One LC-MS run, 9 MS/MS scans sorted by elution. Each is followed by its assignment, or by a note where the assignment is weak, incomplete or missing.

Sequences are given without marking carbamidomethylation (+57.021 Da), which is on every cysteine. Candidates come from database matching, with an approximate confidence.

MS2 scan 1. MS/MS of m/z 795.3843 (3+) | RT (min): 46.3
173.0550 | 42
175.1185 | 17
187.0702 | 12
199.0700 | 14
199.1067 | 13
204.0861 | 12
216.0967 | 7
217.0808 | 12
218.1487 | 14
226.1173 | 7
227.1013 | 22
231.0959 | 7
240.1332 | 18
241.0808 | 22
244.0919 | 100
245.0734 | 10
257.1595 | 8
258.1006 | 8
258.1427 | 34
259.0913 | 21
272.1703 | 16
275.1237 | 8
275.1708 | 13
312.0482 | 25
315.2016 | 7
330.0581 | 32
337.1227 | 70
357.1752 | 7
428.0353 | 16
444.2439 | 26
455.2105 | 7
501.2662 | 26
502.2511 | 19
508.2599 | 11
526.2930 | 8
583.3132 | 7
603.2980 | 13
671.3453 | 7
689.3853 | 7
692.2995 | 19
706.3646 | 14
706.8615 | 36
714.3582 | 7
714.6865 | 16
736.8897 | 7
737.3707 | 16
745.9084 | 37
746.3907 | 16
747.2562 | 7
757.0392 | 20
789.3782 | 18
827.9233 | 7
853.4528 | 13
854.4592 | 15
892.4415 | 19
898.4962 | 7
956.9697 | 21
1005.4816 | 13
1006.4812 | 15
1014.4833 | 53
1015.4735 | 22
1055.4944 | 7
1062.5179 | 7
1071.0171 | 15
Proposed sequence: DGALDEENKPGRQ(deam)QDKTPEQK (unlikely, 25%); DGALDEENKPGRQQ(deam)DKTPEQK (unlikely, 20%); DGALDEEN(deam)KPGRQQDKTPEQK (unlikely, 15%); none of these (possible, 40%)
Fragment ions (top candidate): 173.0550: b2; 216.0967: a3; 244.0919: b3; 257.1595: y2-H2O; 258.1427: y2-NH3; 275.1708: y2; 357.1752: b4; 501.2662: y4; 706.8615: y12(2+); 757.0392: y20(3+); 789.3782: prec-H2O(3+); 827.9233: y14(2+); 892.4415: y15(2+); 956.9697: y16(2+); 1005.4816: y17-H2O(2+); 1014.4833: y17(2+); 1055.4944: b19(2+); 1062.5179: y18-NH3(2+); 1071.0171: y18(2+)

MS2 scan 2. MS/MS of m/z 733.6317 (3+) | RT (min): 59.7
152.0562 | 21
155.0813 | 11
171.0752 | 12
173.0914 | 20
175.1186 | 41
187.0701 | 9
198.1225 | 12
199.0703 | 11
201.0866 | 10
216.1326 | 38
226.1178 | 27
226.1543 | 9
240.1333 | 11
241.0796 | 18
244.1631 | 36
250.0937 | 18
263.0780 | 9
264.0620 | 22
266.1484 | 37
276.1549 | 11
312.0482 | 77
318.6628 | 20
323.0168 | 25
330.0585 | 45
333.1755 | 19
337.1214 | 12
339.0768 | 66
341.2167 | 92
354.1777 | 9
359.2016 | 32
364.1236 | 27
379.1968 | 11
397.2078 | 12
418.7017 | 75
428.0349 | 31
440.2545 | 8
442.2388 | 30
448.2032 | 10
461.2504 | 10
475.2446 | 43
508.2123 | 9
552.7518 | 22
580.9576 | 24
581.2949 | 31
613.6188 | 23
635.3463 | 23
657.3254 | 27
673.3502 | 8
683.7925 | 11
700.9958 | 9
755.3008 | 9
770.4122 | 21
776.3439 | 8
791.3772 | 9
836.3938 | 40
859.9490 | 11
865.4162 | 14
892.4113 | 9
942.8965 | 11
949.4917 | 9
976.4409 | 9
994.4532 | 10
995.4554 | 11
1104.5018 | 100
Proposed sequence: GPLEAPQDGEAEEGT(ph)TSDGEK selected as M+2 (possible, 40%); GPLEAPQDGEAEEGTTS(ph)DGEK selected as M+2 (unlikely, 30%); GPLEAPQDGEAEEGTT(ph)SDGEK selected as M+2 (unlikely, 20%)
Protein match: A-kinase anchor protein 12 (Akap12, Q5QD51)
Protein positions: 569-589
Fragment ions (top candidate): 155.0813: b2; 276.1549: y2; 333.1755: y3; 379.1968: b4-H2O; 397.2078: b4; 448.2032: y4; 776.3439: y8-H3PO4; 976.4409: b10-H2O; 994.4532: b10; 995.4554: b10 13C

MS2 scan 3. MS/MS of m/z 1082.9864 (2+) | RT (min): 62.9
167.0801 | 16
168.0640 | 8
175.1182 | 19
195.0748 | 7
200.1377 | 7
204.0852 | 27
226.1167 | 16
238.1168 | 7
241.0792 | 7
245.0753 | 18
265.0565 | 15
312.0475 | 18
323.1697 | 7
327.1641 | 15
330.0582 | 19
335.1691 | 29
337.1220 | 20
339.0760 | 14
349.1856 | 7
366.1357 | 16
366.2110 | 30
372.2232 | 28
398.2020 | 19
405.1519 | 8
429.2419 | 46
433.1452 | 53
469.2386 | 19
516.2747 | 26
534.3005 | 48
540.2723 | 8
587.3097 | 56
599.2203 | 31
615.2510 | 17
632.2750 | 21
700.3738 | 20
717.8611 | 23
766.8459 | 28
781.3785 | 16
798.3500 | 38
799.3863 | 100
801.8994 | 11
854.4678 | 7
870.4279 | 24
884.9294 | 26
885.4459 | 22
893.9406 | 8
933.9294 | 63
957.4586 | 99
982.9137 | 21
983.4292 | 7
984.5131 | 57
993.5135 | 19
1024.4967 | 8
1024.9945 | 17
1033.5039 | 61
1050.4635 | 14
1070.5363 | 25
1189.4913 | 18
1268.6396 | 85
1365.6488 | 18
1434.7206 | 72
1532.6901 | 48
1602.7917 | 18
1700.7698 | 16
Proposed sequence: AKPS(ph)PAPS(ph)PTISAPDASGPQK selected as M+1 (confident, 99%)
Chemical formula: C87H144N24O36P2
Monoisotopic mass: 2162.9650 Da
Intensity explained: 67%
Cleavages seen: 12 of 20
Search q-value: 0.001
Fragment ions: 200.1377: b2; 226.1167: int. PQ; 265.0565: int. PS(ph); 366.2110: b4-H3PO4; 372.2232: y3; 429.2419: y4; 433.1452: int. PS(ph)PA; 516.2747: y5; 534.3005: b6-H3PO4; 587.3097: y6; 615.2510: b6-NH3; 632.2750: b6; 717.8611: y15-H3PO4(2+); 766.8459: y15(2+); 781.3785: y8-H2O; 798.3500: b8-H3PO4; 799.3863: y8; 801.8994: y17-H3PO4(2+); 870.4279: y9; 933.9294: y19-H3PO4(2+); 957.4586: y10; 982.9137: y19(2+); 1033.5039: prec-H3PO4(2+); 1070.5363: y11; 1189.4913: b11-H2O; 1268.6396: y13; 1434.7206: y15-H3PO4; 1532.6901: y15; 1602.7917: y17-H3PO4; 1700.7698: y17

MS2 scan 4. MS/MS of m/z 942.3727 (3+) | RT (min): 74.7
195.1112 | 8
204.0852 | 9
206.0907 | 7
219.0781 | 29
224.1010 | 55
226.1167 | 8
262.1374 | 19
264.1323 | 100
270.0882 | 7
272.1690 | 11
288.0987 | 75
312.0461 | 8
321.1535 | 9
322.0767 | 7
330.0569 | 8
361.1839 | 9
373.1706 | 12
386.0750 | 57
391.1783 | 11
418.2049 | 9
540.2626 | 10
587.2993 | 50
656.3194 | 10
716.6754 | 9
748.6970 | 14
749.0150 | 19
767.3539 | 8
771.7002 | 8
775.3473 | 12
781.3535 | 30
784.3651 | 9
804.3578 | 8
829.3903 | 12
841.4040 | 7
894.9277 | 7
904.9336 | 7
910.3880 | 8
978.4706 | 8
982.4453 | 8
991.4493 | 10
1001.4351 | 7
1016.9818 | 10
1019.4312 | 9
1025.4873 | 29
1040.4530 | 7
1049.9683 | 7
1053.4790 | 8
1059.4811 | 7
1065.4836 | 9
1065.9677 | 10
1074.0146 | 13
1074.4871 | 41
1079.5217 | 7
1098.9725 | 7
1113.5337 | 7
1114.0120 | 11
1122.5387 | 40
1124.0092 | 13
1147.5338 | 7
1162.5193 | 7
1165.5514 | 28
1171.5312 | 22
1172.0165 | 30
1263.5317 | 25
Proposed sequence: M(ox)AS(ph)PPPSGPPSAAHT(ph)PFHQS(ph)PVEDK (likely, 70%); M(ox)AS(ph)PPPSGPPS(ph)AAHTPFHQS(ph)PVEDK (unlikely, 10%); M(ox)AS(ph)PPPS(ph)GPPSAAHTPFHQS(ph)PVEDK (unlikely, 10%)
Fragment ions (top candidate): 219.0781: b2; 262.1374: y2; 288.0987: b3-H3PO4; 322.0767: b3-CH4SO; 373.1706: y3-H2O; 386.0750: b3; 391.1783: y3; 587.2993: y5; 656.3194: y6-H3PO4; 1165.5514: y10-H3PO4; 1171.5312: y22-H3PO4(2+); 1263.5317: y10

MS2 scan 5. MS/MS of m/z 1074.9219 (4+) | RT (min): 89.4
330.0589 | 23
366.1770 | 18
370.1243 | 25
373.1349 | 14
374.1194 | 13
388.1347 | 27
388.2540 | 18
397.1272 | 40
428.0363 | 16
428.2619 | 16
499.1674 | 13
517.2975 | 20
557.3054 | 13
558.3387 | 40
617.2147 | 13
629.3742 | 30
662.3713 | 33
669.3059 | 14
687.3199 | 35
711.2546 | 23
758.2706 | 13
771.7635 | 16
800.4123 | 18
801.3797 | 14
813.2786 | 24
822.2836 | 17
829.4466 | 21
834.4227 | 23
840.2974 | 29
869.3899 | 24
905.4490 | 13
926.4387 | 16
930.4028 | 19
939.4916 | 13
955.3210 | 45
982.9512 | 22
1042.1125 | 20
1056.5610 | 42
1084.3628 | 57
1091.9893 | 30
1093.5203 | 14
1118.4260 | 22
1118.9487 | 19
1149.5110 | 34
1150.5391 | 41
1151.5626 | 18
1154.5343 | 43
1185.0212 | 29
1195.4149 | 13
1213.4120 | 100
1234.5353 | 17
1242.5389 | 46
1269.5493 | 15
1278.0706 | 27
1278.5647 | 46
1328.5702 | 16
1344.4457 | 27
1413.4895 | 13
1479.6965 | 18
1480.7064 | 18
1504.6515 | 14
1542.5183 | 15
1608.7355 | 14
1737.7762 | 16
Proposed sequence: DLHDDDEDEEMS(ph)ETADADSMNIEESNQGSTAGDHLQHK selected as M+1 (probable, 95%)
Chemical formula: C165H252N49O80PS2
Monoisotopic mass: 4294.6336 Da
Intensity explained: 56%
Cleavages seen: 22 of 37
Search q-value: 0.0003
Protein match: Protein phosphatase inhibitor 2 (Ppp1r2, P50411)
Protein positions: 164-201
Fragment ions: 366.1770: b3; 373.1349: int. ADAD; 374.1194: int. EDE; 662.3713: y5; 711.2546: b6; 771.7635: b13-H3PO4(2+); 822.2836: b7-H2O; 834.4227: y7; 840.2974: b7; 869.3899: y16(2+); 905.4490: y8; 955.3210: b8; 982.9512: y18(2+); 1084.3628: b9; 1091.9893: y20(2+); 1093.5203: y10; 1149.5110: y21(2+); 1150.5391: y11; 1185.0212: y22(2+); 1195.4149: b10-H2O; 1213.4120: b10; 1242.5389: y23(2+); 1269.5493: y24-NH3(2+); 1278.0706: y24(2+); 1278.5647: y24(2+) 13C; 1328.5702: y25(2+); 1344.4457: b11; 1413.4895: b12-H3PO4; 1479.6965: y14; 1480.7064: y14 13C; 1542.5183: b13-H3PO4; 1608.7355: y15; 1737.7762: y16

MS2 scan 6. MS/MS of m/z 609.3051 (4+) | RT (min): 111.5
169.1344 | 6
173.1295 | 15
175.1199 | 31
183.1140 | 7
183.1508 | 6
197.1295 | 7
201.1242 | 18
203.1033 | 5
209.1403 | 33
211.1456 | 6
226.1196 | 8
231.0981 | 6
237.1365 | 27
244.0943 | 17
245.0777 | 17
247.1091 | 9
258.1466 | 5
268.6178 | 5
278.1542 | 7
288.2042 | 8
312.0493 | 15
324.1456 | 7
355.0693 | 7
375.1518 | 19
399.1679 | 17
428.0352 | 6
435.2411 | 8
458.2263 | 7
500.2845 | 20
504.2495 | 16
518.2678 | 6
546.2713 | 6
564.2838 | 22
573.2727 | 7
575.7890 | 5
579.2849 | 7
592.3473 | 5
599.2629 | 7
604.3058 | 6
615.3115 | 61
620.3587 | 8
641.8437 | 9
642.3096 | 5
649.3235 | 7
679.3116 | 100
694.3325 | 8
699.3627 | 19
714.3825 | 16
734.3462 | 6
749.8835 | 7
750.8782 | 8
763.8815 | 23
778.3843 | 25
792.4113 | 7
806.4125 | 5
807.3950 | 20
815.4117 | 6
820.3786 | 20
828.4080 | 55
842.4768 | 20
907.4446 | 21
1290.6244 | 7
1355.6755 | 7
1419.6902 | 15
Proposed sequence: IAEFKEAFSLFDKDGDGTITTK selected as M+1 (possible, 45%); LAEFKEAFSLFDKDGDGTITTK selected as M+1 (possible, 45%)
Fragment ions (top candidate): 518.2678: y10(2+); 575.7890: y11(2+); 620.3587: y6; 649.3235: y12(2+); 792.4113: y8; 907.4446: y9

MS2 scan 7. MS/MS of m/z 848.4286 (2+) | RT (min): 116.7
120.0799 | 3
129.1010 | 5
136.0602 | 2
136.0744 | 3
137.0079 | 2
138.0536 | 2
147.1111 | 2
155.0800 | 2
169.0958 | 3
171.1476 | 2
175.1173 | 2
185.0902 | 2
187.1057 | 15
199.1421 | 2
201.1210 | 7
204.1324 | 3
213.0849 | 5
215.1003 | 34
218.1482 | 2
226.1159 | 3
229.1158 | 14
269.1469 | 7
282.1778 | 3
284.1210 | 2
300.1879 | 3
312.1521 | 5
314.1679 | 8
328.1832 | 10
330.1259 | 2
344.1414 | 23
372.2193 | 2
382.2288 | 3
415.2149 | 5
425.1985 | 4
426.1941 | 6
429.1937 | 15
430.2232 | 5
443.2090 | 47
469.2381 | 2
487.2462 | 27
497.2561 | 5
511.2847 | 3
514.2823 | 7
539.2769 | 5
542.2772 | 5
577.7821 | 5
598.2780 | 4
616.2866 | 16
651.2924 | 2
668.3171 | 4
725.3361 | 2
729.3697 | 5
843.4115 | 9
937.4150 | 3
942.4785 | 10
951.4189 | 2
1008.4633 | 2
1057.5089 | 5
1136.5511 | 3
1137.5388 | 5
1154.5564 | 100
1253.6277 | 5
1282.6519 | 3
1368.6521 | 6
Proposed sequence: not identified

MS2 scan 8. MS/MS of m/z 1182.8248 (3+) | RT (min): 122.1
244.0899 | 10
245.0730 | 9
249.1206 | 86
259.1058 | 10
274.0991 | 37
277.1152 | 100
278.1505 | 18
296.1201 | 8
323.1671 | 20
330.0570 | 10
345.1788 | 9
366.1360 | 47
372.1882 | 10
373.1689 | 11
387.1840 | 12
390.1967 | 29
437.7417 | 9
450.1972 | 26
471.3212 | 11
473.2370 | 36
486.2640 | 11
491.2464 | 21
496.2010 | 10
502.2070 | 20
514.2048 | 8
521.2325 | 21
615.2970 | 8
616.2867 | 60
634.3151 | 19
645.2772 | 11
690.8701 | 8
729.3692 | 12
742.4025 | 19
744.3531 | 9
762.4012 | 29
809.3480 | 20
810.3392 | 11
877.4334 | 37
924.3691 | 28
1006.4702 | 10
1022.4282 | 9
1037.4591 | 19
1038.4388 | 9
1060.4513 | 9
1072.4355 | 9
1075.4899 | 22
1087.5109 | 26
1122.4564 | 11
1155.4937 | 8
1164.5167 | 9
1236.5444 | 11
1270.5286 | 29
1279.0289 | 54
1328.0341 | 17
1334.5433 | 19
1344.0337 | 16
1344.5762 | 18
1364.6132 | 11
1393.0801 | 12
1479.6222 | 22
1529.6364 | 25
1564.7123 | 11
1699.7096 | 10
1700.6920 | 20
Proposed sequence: EFITGDVEPTDAESAWHS(ph)ENEEDDKLAGDMK selected as M+1 (likely, 65%); EFITGDVEPTDAES(ph)AWHSENEEDDKLAGDMK selected as M+1 (unlikely, 25%)
Fragment ions (top candidate): 244.0899: int. EN; 245.0730: int. ED; 249.1206: a2; 259.1058: b2-H2O; 274.0991: int. TGD; 277.1152: b2; 278.1505: y2; 372.1882: b3-H2O; 373.1689: int. TGDV; 387.1840: int. ITGD; 390.1967: b3; 450.1972: y4; 473.2370: b4-H2O; 491.2464: b4; 514.2048: int. PTDAE; 521.2325: y5; 634.3151: y6; 645.2772: b6-H2O; 744.3531: b7-H2O; 762.4012: y7; 877.4334: y8; 1022.4282: y18-H3PO4(2+); 1122.4564: y20-H3PO4(2+); 1279.0289: y23-H3PO4(2+); 1393.0801: y25-H3PO4(2+); 1529.6364: y28-H3PO4(2+); 1699.7096: y15-H3PO4

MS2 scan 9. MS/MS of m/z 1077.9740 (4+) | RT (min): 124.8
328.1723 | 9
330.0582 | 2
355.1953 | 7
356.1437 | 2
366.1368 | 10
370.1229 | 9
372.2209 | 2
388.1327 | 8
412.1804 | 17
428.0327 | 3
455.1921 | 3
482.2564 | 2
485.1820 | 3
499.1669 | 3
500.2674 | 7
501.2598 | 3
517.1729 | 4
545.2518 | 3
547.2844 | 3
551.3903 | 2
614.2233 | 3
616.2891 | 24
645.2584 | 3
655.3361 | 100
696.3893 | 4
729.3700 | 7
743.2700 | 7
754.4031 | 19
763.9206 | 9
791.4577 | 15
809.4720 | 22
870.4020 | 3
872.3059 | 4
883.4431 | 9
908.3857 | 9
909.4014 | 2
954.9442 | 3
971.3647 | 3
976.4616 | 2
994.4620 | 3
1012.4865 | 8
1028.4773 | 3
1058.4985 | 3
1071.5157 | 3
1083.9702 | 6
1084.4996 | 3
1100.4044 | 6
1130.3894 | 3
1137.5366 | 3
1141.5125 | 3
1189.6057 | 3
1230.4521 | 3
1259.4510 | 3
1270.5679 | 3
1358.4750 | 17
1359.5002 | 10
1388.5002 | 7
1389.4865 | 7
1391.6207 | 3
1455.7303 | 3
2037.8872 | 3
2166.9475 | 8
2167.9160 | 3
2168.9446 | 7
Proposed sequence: EEKLPVLPPMEEEEEEEEPEEEEEEEEEEVPGEQPK selected as M+1 (probable, 90%)
Chemical formula: C181H275N39O80S
Monoisotopic mass: 4306.8370 Da
Intensity explained: 60%
Cleavages seen: 13 of 35
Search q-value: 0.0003
Protein match: Glucosidase 2 subunit beta (Prkcsh, F7EM53)
Protein positions: 298-333
Fragment ions: 328.1723: y6(2+); 355.1953: y3-NH3; 356.1437: int. EEP; 370.1229: int. EEE-H2O; 372.2209: y3; 388.1327: int. EEE; 412.1804: int. PGEQ; 455.1921: int. PPME; 482.2564: b4-H2O; 485.1820: int. EEEP; 500.2674: b4; 501.2598: y4; 517.1729: int. EEEE; 614.2233: int. PEEEE; 655.3361: y6; 696.3893: b6; 743.2700: int. PEEEEE; 754.4031: y7; 791.4577: b7-H2O; 809.4720: b7; 883.4431: y8; 954.9442: b16(2+); 1012.4865: y9; 1083.9702: b18(2+); 1270.5679: y11; 2037.8872: b17; 2166.9475: b18

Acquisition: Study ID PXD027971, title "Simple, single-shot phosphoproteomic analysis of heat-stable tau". Species in the dataset: Macaca mulatta and Rattus norvegicus. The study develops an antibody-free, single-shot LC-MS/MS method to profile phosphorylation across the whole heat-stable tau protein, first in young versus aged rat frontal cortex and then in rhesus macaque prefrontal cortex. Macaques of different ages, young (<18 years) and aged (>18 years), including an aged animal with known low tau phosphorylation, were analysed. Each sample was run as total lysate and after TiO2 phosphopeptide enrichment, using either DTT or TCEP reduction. The peptides come from proteins digested with trypsin. Instrument | Q Exactive.